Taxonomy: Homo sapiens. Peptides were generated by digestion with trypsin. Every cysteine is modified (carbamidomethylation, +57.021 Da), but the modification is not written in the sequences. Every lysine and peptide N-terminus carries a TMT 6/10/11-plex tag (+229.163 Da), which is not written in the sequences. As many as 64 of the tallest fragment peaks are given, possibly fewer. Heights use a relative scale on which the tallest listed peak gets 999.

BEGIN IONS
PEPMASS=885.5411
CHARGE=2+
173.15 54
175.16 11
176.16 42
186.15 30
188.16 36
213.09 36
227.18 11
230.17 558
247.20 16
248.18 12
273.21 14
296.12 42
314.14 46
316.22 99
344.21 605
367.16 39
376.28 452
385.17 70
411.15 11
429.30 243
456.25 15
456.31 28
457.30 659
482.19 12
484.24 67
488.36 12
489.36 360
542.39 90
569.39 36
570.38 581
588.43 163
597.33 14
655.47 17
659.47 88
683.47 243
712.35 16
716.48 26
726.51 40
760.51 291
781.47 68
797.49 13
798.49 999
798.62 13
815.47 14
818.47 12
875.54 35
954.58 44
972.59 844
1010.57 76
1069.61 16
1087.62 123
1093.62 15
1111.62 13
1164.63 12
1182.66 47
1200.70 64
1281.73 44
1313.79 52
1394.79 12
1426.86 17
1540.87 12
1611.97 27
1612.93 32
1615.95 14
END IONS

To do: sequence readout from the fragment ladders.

Neutral precursor mass: 1769.068 Da, from m/z 885.5411 at charge 2+.

Reading from the C-terminal end, the y series starts at water plus a proton (19.018):
y1 376.28: +357.26 = K(+229.16)
y2 489.36: +113.08 = L/I
y3 588.43: +99.07 = V
y4 659.47: +71.04 = A
y5 760.51: +101.04 = T
y6 875.54: +115.03 = D
y7 972.59: +97.05 = P
y8 1087.62: +115.03 = D
y9 1200.70: +113.08 = L/I
y10 1313.79: +113.09 = L/I
y11 1426.86: +113.07 = L/I
End of the y ladder to MH+: 343.21 = N with the terminal +229.16

With a proton (1.007) as the starting point, the b ladder from the N-terminus reads:
b1 344.21: +343.20 = N with the terminal +229.16
b2 457.30: +113.09 = L/I
b3 570.38: +113.08 = L/I
b4 683.47: +113.09 = L/I
b5 798.49: +115.02 = D
b7 1010.57: +212.08 = maybe D + P; order not shown
b8 1111.62: +101.05 = T
b9 1182.66: +71.04 = A
b10 1281.73: +99.07 = V
MH+ - H2O - last b ion: 470.33 = maybe K(+229.16) + L/I; order not shown

matched_peptide = NLLLDPDTAVLK; calculated_mass = 1769.070 Da. The steps do not tell L from I, so the letters chosen there are not shown by the ladders.

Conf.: very strong, 99%
Identified fragments:
- 376.28: y1 +K
- 489.36: y2 +L
- 588.43: y3 +V
- 659.47: y4 +A
- 760.51: y5 +T
- 875.54: y6 +D
- 972.59: y7 +P
- 1087.62: y8 +D
- 1200.70: y9 +L
- 1313.79: y10 +L
- 1426.86: y11 +L
- 344.21: b1 +N
- 457.30: b2 +L
- 570.38: b3 +L
- 683.47: b4 +L
- 798.49: b5 +D
- 1010.57: b7 +PD
- 1111.62: b8 +T
- 1182.66: b9 +A
- 1281.73: b10 +V
- 954.58: y7-H2O
- 1069.61: y8-H2O
- 781.47: b5-NH3
- 1093.62: b8-H2O
- 316.22: a1
- 429.30: a2
- 542.39: a3
- 655.47: a4
- 213.09: int DP
- 227.18: int LL
- 296.12: int PDT-H2O
- 314.14: int PDT
- 385.17: int PDTA
- 484.24: int PDTAV
- 597.33: int PDTAVL
- 230.17: cleaved tag